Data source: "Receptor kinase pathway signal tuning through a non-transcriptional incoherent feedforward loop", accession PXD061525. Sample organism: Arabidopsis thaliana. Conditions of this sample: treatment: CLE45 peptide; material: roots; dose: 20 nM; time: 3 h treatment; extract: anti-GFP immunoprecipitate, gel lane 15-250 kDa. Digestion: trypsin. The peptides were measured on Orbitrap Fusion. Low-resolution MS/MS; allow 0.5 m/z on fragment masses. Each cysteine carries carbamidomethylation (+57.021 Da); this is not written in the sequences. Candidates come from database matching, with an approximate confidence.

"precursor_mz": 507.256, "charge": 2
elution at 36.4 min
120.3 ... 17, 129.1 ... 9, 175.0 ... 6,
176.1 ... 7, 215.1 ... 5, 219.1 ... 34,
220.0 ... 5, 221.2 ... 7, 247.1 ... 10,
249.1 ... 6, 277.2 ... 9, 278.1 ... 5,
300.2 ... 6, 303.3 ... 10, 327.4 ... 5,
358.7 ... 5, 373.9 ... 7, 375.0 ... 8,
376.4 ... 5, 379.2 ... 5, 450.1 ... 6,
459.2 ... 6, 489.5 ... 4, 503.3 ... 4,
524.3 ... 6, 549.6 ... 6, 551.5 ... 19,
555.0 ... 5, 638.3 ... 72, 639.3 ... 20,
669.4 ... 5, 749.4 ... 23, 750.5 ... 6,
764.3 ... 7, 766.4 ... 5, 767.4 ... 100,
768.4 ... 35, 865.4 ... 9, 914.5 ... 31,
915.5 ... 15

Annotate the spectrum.
- y1, 175.0
- y3, 303.3
- y4, 450.1
- y5, 551.5
- y6, 638.3
- y7, 767.4
- y8, 914.5
- b2, 247.1
- y2-17, 215.1
- y7-18, 749.4
- b7-18, 764.3
- a2, 219.1
- immonium F, 120.3
- y6+i, 639.3
- y7+i, 768.4
- y8+i, 915.5

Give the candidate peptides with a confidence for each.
{"VFESTFAGR": 0.99}

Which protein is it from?
Beta-D-xylosidase (AT9943_LOCUS20117, A0A7G2FHC2), residues 946 to 954; it is shared, with other genes numbering 3.